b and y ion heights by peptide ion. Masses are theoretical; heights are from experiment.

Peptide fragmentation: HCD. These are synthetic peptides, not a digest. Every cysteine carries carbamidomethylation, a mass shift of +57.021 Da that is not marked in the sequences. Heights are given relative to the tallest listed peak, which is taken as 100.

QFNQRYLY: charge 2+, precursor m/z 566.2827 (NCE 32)
182.081/54 = y1
276.134/7 = b2
295.165/15 = y2
337.672/5 = b5^2+
390.177/4 = b3
419.204/3 = b6^2+
475.746/21 = b7^2+
614.330/24 = y4
674.337/8 = b5
742.388/25 = y5
837.400/13 = b6
856.431/100 = y6
950.484/7 = b7
1003.500/23 = y7

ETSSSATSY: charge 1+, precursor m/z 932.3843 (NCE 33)
182.081/35 = y1
231.098/79 = b2
269.113/100 = y2
318.130/44 = b3
370.161/40 = y3
492.194/44 = b5
563.231/65 = b6
664.278/37 = b7

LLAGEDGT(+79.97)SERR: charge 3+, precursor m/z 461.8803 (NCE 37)
166.114/17 = y2^2+
175.119/100 = y1
227.175/50 = b2
274.151/20 = y4^2+
331.220/40 = y2
460.263/5 = y3
543.714/7 = y9^2+
547.295/13 = y4
579.233/7 = y10^2+

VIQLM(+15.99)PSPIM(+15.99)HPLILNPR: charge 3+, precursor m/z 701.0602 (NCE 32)
175.119/1 = y1
213.160/16 = b2
272.172/8 = y2
341.218/42 = b3
386.215/6 = y3
411.763/7 = y7^2+
454.302/12 = b4
480.293/5 = y8^2+
499.299/9 = y4
553.811/8 = y9^2+
601.338/5 = b5
612.383/8 = y5
658.879/62 = y11^2+
702.395/17 = y12^2+
725.467/5 = y6
750.921/100 = y13^2+
822.520/67 = y7
824.439/16 = y14^2+
880.981/8 = y15^2+
945.010/1 = y16^2+
959.578/22 = y8
1106.614/7 = y9
1316.751/7 = y11
1403.783/2 = y12
1500.836/6 = y13

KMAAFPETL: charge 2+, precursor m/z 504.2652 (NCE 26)
132.102/46 = y1
233.150/75 = y2
260.143/2 = b2
323.673/9 = b6^2+
331.180/5 = b3
362.192/2 = y3
388.194/5 = b7^2+
402.217/17 = b4
438.718/10 = b8^2+
459.245/53 = y4
549.285/87 = b5
606.313/13 = y5
646.338/8 = b6
677.350/1 = y6
748.388/3 = y7
775.381/100 = b7
876.428/53 = b8

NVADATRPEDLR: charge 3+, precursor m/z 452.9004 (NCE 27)
175.119/2 = y1
214.119/11 = b2
285.156/2 = b3
288.203/46 = y2
393.217/2 = y6^2+
443.741/4 = y7^2+
479.259/13 = y8^2+
536.773/17 = y9^2+
572.291/100 = y10^2+
621.826/4 = y11^2+
629.325/2 = y5

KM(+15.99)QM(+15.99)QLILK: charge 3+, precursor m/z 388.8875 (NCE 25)
147.113/72 = y1
187.144/3 = y3^2+
202.602/4 = b3^2+
243.686/3 = y4^2+
260.197/75 = y2
276.119/33 = b4^2+
276.138/7 = b2
340.149/22 = b5^2+
373.281/100 = y3
396.691/7 = b6^2+
404.196/55 = b3
445.262/1 = y7^2+
486.365/68 = y4
551.232/25 = b4
614.424/22 = y5
679.290/30 = b5
792.374/9 = b6
905.458/3 = b7

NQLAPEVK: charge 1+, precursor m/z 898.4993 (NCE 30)
147.113/3 = y1
243.109/32 = b2
246.181/16 = y2
356.193/34 = b3
375.224/3 = y3
427.230/20 = b4
472.277/100 = y4
543.314/21 = y5
656.398/9 = y6
752.394/4 = b7

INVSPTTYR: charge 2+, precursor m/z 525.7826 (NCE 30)
175.119/3 = y1
228.134/78 = b2
319.169/9 = y5^2+
327.203/15 = b3
362.685/3 = y6^2+
414.235/5 = b4
439.230/2 = y3
540.278/4 = y4
637.330/100 = y5
724.362/94 = y6
823.431/80 = y7
937.474/37 = y8

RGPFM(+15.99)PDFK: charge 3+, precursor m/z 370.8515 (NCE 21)
147.113/3 = y1
214.130/9 = b2
229.629/1 = b4^2+
253.634/9 = y4^2+
294.181/28 = y2
303.147/12 = b5^2+
311.183/4 = b3
327.152/1 = y5^2+
409.208/4 = y3
458.251/100 = b4
506.261/71 = y4
605.286/5 = b5
653.296/4 = y5

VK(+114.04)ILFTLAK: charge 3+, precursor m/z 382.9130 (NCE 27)
147.113/28 = y1
166.121/2 = y3^2+
171.610/2 = b2^2+
216.644/4 = y4^2+
218.150/58 = y2
284.694/1 = b4^2+
290.179/6 = y5^2+
331.234/42 = y3
342.214/30 = b2
346.721/3 = y6^2+
432.282/83 = y4
455.298/58 = b3
524.332/3 = y8^2+
568.382/38 = b4
579.350/100 = y5
692.434/29 = y6
715.450/9 = b5
805.518/12 = y7
816.498/2 = b6

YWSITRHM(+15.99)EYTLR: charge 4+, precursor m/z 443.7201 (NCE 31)
175.119/50 = y1
288.203/19 = y2
350.150/12 = b2
389.251/47 = y3
404.211/8 = b6^2+
445.899/11 = y10^3+
472.741/5 = b7^2+
474.910/69 = y11^3+
483.229/6 = y7^2+
536.937/20 = y12^3+
550.266/8 = b4
552.314/47 = y4
561.280/8 = y8^2+
610.779/5 = b9^2+
611.803/100 = y9^2+
668.346/45 = y10^2+
681.357/27 = y5
711.862/92 = y11^2+
807.415/5 = b6
828.392/3 = y6

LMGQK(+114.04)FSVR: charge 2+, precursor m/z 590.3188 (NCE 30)
175.119/19 = y1
245.132/13 = b2
274.187/4 = y2
302.153/4 = b3
361.219/13 = y3
375.716/3 = y5^2+
430.212/3 = b4
439.746/7 = y6^2+
468.257/28 = y7^2+
508.288/28 = y4
533.777/29 = y8^2+
672.350/3 = b5
750.426/29 = y5
819.418/2 = b6
878.484/10 = y6
935.506/100 = y7
1066.546/15 = y8